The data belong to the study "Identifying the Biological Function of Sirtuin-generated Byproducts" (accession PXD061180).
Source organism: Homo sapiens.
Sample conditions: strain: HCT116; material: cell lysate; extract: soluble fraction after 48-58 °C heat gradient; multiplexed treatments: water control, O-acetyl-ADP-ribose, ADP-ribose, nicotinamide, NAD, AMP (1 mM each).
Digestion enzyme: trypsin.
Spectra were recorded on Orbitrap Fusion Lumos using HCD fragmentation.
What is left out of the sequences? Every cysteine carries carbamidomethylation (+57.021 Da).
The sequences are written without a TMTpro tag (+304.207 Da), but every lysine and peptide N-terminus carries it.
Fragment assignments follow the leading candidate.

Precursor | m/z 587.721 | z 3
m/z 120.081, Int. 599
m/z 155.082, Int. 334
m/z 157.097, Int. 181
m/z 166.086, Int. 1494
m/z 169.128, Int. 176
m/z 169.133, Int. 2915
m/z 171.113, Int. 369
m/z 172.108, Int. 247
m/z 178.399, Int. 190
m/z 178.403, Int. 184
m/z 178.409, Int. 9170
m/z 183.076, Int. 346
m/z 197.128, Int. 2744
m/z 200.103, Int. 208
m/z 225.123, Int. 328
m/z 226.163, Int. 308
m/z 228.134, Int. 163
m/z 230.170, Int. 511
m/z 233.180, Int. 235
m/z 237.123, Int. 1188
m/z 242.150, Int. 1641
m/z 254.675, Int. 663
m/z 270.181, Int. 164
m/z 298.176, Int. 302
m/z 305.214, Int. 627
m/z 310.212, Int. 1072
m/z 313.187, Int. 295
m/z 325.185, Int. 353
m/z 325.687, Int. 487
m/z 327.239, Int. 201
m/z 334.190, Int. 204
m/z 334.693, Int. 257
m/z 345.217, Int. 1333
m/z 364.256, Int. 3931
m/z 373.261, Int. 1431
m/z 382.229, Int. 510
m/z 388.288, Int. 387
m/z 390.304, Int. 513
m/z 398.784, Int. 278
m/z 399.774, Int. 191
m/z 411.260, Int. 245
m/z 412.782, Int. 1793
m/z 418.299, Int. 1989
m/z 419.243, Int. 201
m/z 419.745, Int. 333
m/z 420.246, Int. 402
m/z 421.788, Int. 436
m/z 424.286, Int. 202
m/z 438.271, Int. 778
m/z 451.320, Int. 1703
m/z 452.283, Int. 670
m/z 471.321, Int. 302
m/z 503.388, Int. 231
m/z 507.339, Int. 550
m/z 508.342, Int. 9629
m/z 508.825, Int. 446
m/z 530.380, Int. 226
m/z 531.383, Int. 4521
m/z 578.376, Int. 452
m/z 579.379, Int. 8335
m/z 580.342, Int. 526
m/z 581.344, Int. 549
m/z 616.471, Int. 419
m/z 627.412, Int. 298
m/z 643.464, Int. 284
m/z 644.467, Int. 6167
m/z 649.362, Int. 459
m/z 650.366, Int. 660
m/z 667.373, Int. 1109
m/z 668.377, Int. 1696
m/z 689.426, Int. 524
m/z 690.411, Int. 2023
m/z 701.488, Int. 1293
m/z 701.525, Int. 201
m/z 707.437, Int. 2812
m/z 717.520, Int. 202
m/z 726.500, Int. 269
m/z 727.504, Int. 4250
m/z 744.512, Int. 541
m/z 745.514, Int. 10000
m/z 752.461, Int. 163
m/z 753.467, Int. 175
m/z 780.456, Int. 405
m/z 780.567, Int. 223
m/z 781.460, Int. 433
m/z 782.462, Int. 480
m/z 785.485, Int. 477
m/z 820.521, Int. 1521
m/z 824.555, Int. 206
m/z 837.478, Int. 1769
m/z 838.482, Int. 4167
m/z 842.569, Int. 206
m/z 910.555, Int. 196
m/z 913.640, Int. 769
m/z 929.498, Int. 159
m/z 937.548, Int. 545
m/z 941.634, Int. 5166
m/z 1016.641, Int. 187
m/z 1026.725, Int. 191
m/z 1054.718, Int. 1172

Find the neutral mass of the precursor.
With 1.00728 as the proton mass, (m/z − 1.00728) × 3 = 1760.141 Da.

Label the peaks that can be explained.
451.320 y1, 226.163 y1++, 508.342 y2, 254.675 y2++, 579.379 y3, 707.437 y4, 820.521 y5, 1016.641 y7, 508.825 y7++, 418.299 b1, 531.383 b2, 644.467 b3, 745.514 b4, 842.569 b5, 941.634 b6, 1054.718 b7, 689.426 y4-H2O, 690.411 y4-NH3, 727.504 b4-H2O, 824.555 b5-H2O, 390.304 a1, 503.388 a2, 616.471 a3, 717.520 a4, 913.640 a6, 1026.725 a7, 169.133 int. PV-CO, 172.108 int. QA-CO, 197.128 int. PV, 200.103 int. QA, 242.150 int. LQ, 298.176 int. TPV, 310.212 int. PVL, 313.187 int. LQA, 411.260 int. ITPV, 438.271 int. PVLQ, 305.214 tag ion

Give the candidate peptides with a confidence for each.
LLITPVLQAGK
Match confidence: 99%

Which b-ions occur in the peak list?
b1, b2, b3, b4, b5, b6 and b7.

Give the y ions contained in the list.
y1, y2, y3, y4, y5 and y7.

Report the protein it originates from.
Lysosomal alpha-glucosidase (GAA, P10253), residues 750 to 760.

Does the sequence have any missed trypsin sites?
Zero.